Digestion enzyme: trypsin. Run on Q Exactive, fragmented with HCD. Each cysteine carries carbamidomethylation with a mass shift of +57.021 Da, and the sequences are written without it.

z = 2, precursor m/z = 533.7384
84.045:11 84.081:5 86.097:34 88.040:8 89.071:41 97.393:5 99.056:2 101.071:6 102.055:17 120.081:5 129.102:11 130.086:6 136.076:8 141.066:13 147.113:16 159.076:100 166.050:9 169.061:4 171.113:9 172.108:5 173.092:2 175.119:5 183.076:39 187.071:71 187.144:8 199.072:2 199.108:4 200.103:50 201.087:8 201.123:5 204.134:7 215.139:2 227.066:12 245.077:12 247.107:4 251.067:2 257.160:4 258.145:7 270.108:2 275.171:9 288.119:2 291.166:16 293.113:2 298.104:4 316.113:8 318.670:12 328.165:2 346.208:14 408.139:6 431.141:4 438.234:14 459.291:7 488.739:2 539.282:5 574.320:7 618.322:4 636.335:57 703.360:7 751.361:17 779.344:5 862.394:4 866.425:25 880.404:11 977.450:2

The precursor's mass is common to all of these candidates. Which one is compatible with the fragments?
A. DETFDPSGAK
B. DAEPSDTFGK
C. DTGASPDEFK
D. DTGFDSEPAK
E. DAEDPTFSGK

It's E: DAEDPTFSGK.

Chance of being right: 0.99
Marked peaks: y1 (147.113); y2 (204.134); y3 (291.166); y4 (438.234); y5 (539.282); y6 (636.335); y6++ (318.670); y7 (751.361); y8 (880.404); b2 (187.071); b3 (316.113); b4 (431.141); y1-H2O (129.102); y1-NH3 (130.086); y6-H2O (618.322); y8-H2O (862.394); b2-H2O (169.061); b3-H2O (298.104); a1 (88.040); a2 (159.076); a3 (288.119); int PT-CO (171.113); int AE-CO (173.092); int AE-H2O (183.076); int PT (199.108); int AE (201.087); int ED-H2O (227.066); int ED (245.077); Imm-E-H2O (84.045); Imm-K-NH3 (84.081); Imm-E (102.055); Imm-F (120.081)
Likely co-fragmented peptide: AQYEDIAQK (2+), giving b2 (200.103); y2 (275.171); y3 (346.208); y4 (459.291); y5 (574.320); y6 (703.360); y7 (866.425)